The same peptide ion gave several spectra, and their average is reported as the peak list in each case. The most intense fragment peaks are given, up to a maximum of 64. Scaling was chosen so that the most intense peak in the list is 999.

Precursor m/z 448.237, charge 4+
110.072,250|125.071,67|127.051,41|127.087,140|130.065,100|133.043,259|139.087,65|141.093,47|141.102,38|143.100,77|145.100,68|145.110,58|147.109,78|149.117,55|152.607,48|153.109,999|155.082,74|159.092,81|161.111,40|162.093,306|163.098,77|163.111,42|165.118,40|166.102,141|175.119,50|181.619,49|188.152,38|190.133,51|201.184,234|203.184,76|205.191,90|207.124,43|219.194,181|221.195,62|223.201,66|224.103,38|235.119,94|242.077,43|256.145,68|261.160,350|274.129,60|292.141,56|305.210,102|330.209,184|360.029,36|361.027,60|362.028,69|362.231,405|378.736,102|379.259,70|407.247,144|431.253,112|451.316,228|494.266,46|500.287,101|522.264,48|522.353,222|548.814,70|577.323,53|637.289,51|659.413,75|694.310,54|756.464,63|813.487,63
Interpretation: [iTRAQ8plex]-GC[Carbamidomethyl]DGPWGPHAK[iTRAQ8plex]
Match confidence: 99%
Mods: an iTRAQ 8-plex tag on the N-terminus, carbamidomethylation on C2 and an iTRAQ 8-plex tag on K11; Elemental formula: C65[13C]14H120N22[15N]2O21S; Monoisotopic mass: 1788.9191 Da; Share of listed intensity explained: 37%
Peaks accounted for:
ion	m/z
imm. H	110.072
imm. C(cam)	133.043
imm. W	159.092
int(GPH)	292.141
cleaved tag	305.210
y3(2+)	330.209
b1	362.231
y4(2+)	378.736
y5(2+)	407.247
y1	451.316
a2	494.266
y6(2+)	500.287
b2	522.264
y2	522.353
y7(2+)	548.814
y8(2+)	577.323
b3	637.289
y3	659.413
b4	694.310
y4	756.464
y5	813.487

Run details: The sample was taken from Escherichia coli. The data were collected using HCD fragmentation.